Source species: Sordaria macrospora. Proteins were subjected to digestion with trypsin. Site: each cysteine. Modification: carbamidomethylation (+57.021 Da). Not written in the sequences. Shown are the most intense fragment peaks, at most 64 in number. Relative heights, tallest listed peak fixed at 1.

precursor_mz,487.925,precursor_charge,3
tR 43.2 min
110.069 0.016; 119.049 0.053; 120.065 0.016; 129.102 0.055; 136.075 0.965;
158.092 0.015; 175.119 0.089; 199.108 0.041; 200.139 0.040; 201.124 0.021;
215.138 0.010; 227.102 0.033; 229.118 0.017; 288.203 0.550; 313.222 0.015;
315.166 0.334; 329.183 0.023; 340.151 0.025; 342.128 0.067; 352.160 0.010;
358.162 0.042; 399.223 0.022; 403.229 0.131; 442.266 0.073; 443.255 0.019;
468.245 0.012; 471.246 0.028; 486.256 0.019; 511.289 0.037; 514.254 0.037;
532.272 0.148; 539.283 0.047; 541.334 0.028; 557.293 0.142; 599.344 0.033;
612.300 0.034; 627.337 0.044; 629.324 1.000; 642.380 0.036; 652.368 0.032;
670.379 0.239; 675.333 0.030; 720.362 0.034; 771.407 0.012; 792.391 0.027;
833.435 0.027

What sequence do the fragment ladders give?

The precursor ion at m/z 487.925 carries charge 3+, so its neutral mass is 1460.753 Da.

Start at 19.018 (water plus a proton) and follow the y series from the C-terminus:
y1 175.119: +156.101 = R
y2 288.203: +113.084 = L/I
y3 403.229: +115.026 = D
y4 532.272: +129.043 = E
y5 629.324: +97.052 = P
y6 792.391: +163.067 = Y
What is left from the last y ion to MH+: 669.37 = a gap of unknown composition

b series, N-terminal end first, starting from the mass of a proton (1.007):
b2 200.139: +199.132 = a gap that may be A + K (this step gives no order)
b3 329.183: +129.044 = E
b4 442.266: +113.083 = L/I
b5 557.293: +115.027 = D
b6 670.379: +113.086 = L/I
b7 833.435: +163.056 = Y

From these steps alone: <gap 199.132>ELDLYPEDLR. L = Leu or Ile.

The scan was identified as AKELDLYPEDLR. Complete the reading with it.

199.132: AK, 199.132 by calculation
Whole peptide: calculated 1460.751 Da, measured 1460.753.

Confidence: 99%
Annotation: immonium Y = 136.075, y1-17 = 158.092, y1 = 175.119, internal PE-28 = 199.108, b2 = 200.139, internal LD-28 = 201.124, internal PE = 227.102, internal LD = 229.118, y2 = 288.203, y5^2 = 315.166, b3 = 329.183, internal ELD-18 = 340.151, internal PED = 342.128, internal ELD = 358.162, y3 = 403.229, b4 = 442.266, internal ELDL = 471.246, internal KELD = 486.256, y4 = 532.272, b5-18 = 539.283, b5 = 557.293, y5-17 = 612.300, y5 = 629.324, a6 = 642.380, b6-18 = 652.368, b6 = 670.379, y6 = 792.391, b7 = 833.435